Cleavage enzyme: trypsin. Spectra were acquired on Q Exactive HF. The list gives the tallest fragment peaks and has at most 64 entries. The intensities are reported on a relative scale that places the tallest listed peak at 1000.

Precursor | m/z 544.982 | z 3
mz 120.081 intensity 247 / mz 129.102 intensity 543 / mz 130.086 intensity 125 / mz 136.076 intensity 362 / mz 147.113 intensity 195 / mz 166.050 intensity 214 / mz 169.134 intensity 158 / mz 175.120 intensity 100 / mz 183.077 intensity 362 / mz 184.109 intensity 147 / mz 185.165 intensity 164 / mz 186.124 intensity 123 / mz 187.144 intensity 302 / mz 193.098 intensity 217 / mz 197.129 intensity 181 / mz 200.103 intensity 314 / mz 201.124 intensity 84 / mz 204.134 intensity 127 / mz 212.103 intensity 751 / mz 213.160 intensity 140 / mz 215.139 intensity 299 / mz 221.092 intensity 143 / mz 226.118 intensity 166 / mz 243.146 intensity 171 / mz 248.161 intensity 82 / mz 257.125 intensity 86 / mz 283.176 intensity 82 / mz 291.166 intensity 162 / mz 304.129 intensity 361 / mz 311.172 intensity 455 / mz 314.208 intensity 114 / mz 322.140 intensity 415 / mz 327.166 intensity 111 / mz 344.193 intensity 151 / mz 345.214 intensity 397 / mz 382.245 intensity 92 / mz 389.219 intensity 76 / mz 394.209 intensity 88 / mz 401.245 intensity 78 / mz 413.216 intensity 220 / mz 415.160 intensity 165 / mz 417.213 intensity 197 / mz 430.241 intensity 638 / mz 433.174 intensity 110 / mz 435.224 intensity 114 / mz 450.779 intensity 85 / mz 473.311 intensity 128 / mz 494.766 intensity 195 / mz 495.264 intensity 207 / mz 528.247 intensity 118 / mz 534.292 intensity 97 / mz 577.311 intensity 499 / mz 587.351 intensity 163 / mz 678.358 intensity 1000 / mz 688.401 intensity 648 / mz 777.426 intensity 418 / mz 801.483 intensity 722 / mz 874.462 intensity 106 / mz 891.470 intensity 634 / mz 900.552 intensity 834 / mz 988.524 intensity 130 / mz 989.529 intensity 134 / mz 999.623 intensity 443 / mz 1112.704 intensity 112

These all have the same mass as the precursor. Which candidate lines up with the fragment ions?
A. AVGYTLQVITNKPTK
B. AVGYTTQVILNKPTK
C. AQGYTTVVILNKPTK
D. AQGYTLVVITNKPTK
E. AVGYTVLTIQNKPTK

D, AQGYTLVVITNKPTK.

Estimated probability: 0.99
Assignments: 147.113 y_1 | 248.161 y_2 | 345.214 y_3 | 473.311 y_4 | 587.351 y_5 | 688.401 y_6 | 801.483 y_7 | 401.245 y_7^2+ | 900.552 y_8 | 450.779 y_8^2+ | 999.623 y_9 | 1112.704 y_10 | 200.103 b_2 | 257.125 b_3 | 129.102 y_1-H2O | 130.086 y_1-NH3 | 183.077 b_2-NH3 | 304.129 internal GYT-H2O | 314.208 internal TLV | 322.140 internal GYT | 344.193 internal TNK | 435.224 internal GYTL | 136.076 imm Y